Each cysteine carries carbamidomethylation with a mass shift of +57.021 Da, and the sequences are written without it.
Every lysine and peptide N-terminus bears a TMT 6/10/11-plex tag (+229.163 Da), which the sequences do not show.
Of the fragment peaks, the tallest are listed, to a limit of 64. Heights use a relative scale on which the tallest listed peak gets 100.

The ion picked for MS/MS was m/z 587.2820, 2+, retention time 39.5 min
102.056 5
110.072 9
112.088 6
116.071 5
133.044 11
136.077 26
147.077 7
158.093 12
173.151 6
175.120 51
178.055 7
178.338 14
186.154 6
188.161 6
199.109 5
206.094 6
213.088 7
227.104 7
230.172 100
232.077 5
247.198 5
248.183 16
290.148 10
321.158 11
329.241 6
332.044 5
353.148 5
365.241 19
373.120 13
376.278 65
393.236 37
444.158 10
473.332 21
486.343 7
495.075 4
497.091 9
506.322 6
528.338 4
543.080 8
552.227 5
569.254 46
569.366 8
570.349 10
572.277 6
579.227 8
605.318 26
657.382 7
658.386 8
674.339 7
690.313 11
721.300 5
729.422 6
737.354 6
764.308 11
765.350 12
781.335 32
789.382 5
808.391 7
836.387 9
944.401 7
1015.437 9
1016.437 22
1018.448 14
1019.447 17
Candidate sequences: {"YPN(deam)CAYR": 0.98}
Elemental formula: C49[13C]4H77N12[15N]O15S; Calculated monoisotopic mass: 1172.5487 Da; Intensity explained: 52%; Bonds covered: 5 of 6; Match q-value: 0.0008; Source protein: Ribonuclease pancreatic (RNASE1, P07998); Neutral mass: 1172.549 Da; Stretches of unproven order: P2-N3
Fragment assignments: 230.17 [intact tag] | 175.12 [y1] | 569.25 [y4] | 393.24 [b1] | 781.34 [y6] | 605.32 [b3] | 136.08 [Y immonium] | 365.24 [a1] | 373.12 [int. PN(deam)C] | 158.09 [y1-NH3] | 765.35 [b4] | 133.04 [C(cam) immonium] | 321.16 [y2-NH3] | 764.31 [y6-NH3] | 444.16 [int. PN(deam)CA] | 836.39 [b5] | 808.39 [a5] | 737.35 [a4] | 112.09 [R-NH3 immonium] | 552.23 [y4-NH3]

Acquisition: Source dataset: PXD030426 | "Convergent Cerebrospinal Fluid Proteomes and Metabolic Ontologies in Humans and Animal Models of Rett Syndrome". The study's record names Homo sapiens and Rattus norvegicus. The sample was digested using trypsin. Fragment spectra were generated by HCD and measured on Orbitrap Fusion Lumos.